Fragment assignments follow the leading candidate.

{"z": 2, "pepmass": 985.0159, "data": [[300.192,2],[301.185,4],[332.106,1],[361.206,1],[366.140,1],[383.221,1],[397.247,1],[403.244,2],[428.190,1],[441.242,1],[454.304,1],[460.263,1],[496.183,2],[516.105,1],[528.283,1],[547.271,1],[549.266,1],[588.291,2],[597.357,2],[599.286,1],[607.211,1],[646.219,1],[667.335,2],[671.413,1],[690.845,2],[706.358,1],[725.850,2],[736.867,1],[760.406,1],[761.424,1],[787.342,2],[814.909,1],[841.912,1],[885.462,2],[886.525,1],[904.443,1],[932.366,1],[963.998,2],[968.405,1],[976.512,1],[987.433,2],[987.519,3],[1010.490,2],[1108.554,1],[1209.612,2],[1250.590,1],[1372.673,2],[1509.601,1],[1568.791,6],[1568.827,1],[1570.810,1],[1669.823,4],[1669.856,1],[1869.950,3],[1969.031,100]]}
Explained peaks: 1969.031 (p) | 1568.791 (y16) | 301.185 (y3) | 1869.950 (y19) | 300.192 (b3) | 597.357 (b6) | 1372.673 (y14) | 1209.612 (y13) | 1669.856 (y17) | 441.242 (y5-H2O) | 976.512 (p-NH3 2+) | 1108.554 (y12)
First choice: VTVTPVYTVGEGVSVSAPGK with a sodium ion in place of a proton (+21.982 Da); the site is not settled, probability 0.40
Precursor neutral mass: 1968.017 Da

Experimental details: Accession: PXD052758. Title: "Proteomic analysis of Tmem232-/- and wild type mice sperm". The biological source of the sample is Mus musculus. Conditions of this sample: material: sperm from caudal epididymis; time: 8 weeks old; multiplexed genotypes: Tmem232 knockout and wild type. Proteolysis was carried out with trypsin. The measurements were made on timsTOF Pro. Where isotope peaks gave a fragment's charge, it was converted to its singly charged m/z.